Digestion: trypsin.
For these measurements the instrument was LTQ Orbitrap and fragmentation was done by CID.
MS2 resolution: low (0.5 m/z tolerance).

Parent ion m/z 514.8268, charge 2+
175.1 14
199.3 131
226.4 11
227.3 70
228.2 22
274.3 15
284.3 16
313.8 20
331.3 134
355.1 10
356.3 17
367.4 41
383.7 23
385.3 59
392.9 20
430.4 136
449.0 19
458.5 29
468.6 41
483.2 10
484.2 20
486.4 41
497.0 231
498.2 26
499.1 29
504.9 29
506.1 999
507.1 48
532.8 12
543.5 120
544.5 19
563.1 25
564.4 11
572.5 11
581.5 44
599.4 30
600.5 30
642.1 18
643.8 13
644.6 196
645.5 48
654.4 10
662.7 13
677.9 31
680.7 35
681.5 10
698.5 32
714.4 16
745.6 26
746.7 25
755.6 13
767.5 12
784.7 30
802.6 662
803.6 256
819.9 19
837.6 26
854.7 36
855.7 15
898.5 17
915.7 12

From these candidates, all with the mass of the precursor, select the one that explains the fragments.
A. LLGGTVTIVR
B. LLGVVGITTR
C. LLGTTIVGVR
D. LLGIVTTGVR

LLGTTIVGVR, option C.

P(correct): 0.99
Assignments: 506.1 p-H2O++; 802.6 y8; 803.6 y8 isotope; 644.6 y6; 430.4 y4; 331.3 y3; 199.3 a2; 543.5 y5; 227.3 b2; 385.3 b4; 645.5 y6 isotope; 581.5 b6-H2O; 486.4 b5; 367.4 b4-H2O; 854.7 b9; 698.5 b7; 599.4 b6; 784.7 y8-H2O; 745.6 y7; 837.6 b9-NH3; 544.5 y5 isotope; 855.7 b9 isotope